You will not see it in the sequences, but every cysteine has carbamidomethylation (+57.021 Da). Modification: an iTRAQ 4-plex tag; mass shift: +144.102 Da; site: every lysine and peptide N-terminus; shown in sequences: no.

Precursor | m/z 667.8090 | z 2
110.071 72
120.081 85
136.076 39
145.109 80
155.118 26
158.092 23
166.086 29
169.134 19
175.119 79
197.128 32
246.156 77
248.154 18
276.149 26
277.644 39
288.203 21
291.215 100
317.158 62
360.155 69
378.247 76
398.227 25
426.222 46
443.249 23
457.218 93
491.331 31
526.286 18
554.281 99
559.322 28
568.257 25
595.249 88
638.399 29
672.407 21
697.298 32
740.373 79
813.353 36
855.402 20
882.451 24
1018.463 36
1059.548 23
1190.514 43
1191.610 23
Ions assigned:
175.119,y(1)+
246.156,y(2)+
740.373,y(6)+
855.402,y(7)+
1018.463,y(8)+
317.158,b(2)+
595.249,b(4)+
813.353,b(6)+
158.092,y(1)-NH3+
120.081,imm. F
136.076,imm. Y
145.109,cleaved tag
Top candidate: GDYDAFFEAR (confidence 99%)
Share of listed intensity explained: 39%
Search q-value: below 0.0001
Source protein: Adapter Sh3bgrl (Sh3bgrl, Q9JJU8)
Protein positions: 77-86
Species: Mus musculus

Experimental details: The sample derives from Mus musculus. Conditions of this sample: material: sperm; itraq mix: Cmtm4 knockout and wild type. Protein cleavage by trypsin. MS/MS acquired on Q Exactive.